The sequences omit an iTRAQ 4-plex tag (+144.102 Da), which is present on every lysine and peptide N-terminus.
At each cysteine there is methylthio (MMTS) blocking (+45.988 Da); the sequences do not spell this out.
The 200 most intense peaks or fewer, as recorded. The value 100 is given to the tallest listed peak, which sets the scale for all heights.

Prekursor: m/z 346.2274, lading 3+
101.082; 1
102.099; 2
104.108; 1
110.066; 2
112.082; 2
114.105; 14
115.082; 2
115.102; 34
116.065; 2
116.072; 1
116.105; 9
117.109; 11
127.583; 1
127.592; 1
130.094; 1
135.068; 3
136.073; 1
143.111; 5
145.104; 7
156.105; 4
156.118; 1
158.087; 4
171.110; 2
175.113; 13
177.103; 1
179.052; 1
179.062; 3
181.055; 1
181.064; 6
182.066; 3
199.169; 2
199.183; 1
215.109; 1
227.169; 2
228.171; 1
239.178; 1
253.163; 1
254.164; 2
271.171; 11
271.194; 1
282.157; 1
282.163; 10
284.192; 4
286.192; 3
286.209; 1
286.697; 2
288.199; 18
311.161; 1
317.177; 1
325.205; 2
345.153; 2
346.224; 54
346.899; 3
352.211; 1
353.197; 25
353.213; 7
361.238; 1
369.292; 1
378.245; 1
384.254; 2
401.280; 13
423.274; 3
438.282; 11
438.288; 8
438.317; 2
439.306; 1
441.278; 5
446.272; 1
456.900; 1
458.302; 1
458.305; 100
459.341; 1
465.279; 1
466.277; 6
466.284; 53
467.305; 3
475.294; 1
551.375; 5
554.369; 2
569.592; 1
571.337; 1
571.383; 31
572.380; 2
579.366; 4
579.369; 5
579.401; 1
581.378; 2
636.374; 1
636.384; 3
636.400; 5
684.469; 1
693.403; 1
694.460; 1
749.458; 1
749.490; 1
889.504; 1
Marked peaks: 288.199: y2 +IR, 401.280: y3 +L, 458.305: y4 +G, 571.383: y5 +L, 286.192: y5++, 684.469: y6 +L, 282.163: b1 +H, 353.197: b2 +A, 177.103: b2++, 466.284: b3 +L, 579.369: b4 +L, 636.400: b5 +G, 749.490: b6 +L, 271.171: y2-NH3, 384.254: y3-NH3, 441.278: y4-NH3, 554.369: y5-NH3, 325.205: a2, 438.288: a3, 551.375: a4, 346.224: prec+++, 171.110: internal LG, 284.192: internal LLG, 114.105: reporter ion, 115.102: reporter ion, 116.105: reporter ion, 117.109: reporter ion, 286.697: y5++ 13C
ID: HALLGLIR, probability 0.50; HALIGLIR, probability 0.50
The sequence fits with Ile and with Leu.
Observed mass: 1035.660 Da

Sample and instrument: Sample: Arabidopsis thaliana. Proteins were subjected to digestion with trypsin. Data acquired on TripleTOF 5600.